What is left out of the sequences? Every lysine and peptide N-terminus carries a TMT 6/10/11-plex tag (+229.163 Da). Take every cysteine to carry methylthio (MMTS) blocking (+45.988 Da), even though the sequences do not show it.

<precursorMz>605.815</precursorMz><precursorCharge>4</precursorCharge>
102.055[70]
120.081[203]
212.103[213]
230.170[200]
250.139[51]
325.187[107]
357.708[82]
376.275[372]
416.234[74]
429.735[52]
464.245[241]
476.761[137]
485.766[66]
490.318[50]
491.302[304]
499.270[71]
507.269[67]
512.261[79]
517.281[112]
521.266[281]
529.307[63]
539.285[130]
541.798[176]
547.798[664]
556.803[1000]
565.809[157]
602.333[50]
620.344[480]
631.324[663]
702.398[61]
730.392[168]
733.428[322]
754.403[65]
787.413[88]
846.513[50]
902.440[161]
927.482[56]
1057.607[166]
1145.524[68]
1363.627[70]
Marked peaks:
376.275 → y1
491.302 → y2
620.344 → y3
733.428 → y4
846.513 → y5
1057.607 → y7
529.307 → y7²⁺
416.234 → b2
517.281 → b3
631.324 → b4
730.392 → b5
787.413 → b6
902.440 → b7
1145.524 → b10
1363.627 → b12
602.333 → y3-H2O
499.270 → b3-H2O
702.398 → a5
212.103 → internal PN
325.187 → internal PNI
102.055 → immonium E
120.081 → immonium F
230.170 → tag ion
Rank 1: DATNVGDEGGFAPNILEN[Deamidated]K
Confidence in the match: 99%
PTMs: deamidation on N18 | Formula: C99[13C]8H168N24[15N]2O37 | Calculated mass: 2419.2273 Da | Intensity explained: 55% | Organism: Mus musculus | Residues the ladder does not order: D1-A2, E8-G10, F11-A12, P13-N14

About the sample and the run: Source species: Mus musculus. Experimental condition: strain: C57BL/6J; material: quadriceps muscle; extract: TiO2 phosphopeptide enrichment (acetyl-lysine flow-through); sex: female; mixed groups: young, aged, aged + Corylin, pooled reference. Peptides were generated by digestion with trypsin. For these measurements the instrument was Orbitrap Fusion Lumos.